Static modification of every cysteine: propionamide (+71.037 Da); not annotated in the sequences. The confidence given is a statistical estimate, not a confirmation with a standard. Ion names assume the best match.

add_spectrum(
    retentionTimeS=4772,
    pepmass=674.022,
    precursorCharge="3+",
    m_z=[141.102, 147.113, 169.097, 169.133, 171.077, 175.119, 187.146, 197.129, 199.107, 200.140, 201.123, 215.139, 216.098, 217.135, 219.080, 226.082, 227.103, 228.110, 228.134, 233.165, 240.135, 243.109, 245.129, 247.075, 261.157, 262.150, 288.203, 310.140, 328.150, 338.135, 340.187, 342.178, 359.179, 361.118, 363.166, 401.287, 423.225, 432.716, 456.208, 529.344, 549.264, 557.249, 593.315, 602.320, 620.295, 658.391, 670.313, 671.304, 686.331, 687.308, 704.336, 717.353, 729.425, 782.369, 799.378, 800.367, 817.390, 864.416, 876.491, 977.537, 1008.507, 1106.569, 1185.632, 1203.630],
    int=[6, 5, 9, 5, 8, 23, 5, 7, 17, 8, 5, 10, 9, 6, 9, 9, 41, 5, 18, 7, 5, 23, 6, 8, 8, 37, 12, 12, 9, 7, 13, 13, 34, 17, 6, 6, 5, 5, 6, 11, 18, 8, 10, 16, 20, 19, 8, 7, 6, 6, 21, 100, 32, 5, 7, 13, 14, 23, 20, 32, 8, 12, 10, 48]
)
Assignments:
175.12,y(1)+ +R
288.20,y(2)+ +I
401.29,y(3)+ +L
529.34,y(4)+ +Q
658.39,y(5)+ +E
729.43,y(6)+ +A
876.49,y(7)+ +F
977.54,y(8)+ +T
1106.57,y(9)+ +E
1203.63,y(10)+ +P
602.32,y(10)++
243.11,b(2)+ +NQ
342.18,b(3)+ +V
704.34,b(6)+ +SQF
1185.63,y(10)-H2O+
593.32,y(10)-H2O++
226.08,b(2)-NH3+
686.33,b(6)-H2O+
687.31,b(6)-NH3+
310.14,PET-H2O internal
328.15,PET internal
340.19,LPE internal
363.17,SQF internal
Best hit: NQVSQFLPETFAEQLIR, probability 99%
Modifications: none | Calculated monoisotopic mass: 2019.0425 Da | Share of listed intensity explained: 40% | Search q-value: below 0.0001 | Species: Bos taurus | Measured neutral mass: 2019.044 Da | Residues whose order the peaks leave open: N1-Q2, S4-F6
Likely also present: DMNLTLEPEIFPAATDSR (3+), giving b(2)+ 247.08, y(2)+ 262.15, b(3)+ 361.12, y(5)+ 549.26, y(6)+ 620.30, y(7)+ 717.35, y(8)+ 864.42

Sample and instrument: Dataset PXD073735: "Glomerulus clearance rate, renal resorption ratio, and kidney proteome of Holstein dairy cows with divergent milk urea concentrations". Organism of origin: Bos taurus. Recorded for this sample: strain: German Holstein; material: kidney cortex and medulla; medium: total mixed ration, 15% crude protein. The peptides result from digestion with trypsin. The instrument used was Q Exactive HF.